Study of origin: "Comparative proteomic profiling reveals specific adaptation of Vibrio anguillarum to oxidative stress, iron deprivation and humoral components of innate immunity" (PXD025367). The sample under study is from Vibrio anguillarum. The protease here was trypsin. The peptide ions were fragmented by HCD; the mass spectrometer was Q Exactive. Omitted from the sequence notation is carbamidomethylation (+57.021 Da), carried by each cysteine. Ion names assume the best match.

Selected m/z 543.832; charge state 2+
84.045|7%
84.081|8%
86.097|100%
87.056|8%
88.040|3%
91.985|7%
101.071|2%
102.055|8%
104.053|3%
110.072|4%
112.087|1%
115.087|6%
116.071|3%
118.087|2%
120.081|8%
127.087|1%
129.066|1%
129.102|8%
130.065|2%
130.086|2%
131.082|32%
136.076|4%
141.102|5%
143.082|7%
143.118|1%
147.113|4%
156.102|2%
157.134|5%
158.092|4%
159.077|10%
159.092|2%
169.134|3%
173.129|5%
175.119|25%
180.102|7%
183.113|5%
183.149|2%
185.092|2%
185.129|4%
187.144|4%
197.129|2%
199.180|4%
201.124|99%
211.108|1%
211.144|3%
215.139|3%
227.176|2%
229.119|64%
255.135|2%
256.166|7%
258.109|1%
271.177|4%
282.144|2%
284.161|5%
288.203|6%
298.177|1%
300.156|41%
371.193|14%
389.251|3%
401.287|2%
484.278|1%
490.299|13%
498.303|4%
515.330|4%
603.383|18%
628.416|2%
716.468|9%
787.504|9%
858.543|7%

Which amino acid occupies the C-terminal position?
R, that is, arginine.

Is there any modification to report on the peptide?
No modifications to list.

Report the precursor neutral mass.
Result 1085.649 Da; calc: (m/z − 1.00728) × 2.

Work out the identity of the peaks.
- 175.119: y1
- 288.203: y2
- 389.251: y3
- 490.299: y4
- 603.383: y5
- 716.468: y6
- 787.504: y7
- 858.543: y8
- 229.119: b2
- 300.156: b3
- 371.193: b4
- 484.278: b5
- 158.092: y1-NH3
- 271.177: y2-NH3
- 211.108: b2-H2O
- 282.144: b3-H2O
- 88.040: a1
- 201.124: a2
- 115.087: AA-CO internal
- 143.082: AA internal
- 157.134: LA-CO internal
- 185.129: LA internal
- 187.144: LT-CO internal
- 197.129: LT-H2O internal
- 199.180: IL-CO internal
- 215.139: LT internal
- 227.176: IL internal
- 256.166: LAA internal
- 86.097: imm L/I
- 112.087: imm R-NH3

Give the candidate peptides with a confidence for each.
DLAAILTTLR (confidence 99%)

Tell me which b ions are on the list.
b2, b3, b4 and b5.

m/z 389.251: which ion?
The peak at m/z 389.251 comes from y3, that is, the last 3 residues (TLR), charge 1+.

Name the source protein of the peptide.
Periplasmic chaperone PpiD (EAY07_00600, A0AAW4ASD5), residues 600 to 609 (shared; other genes: 4).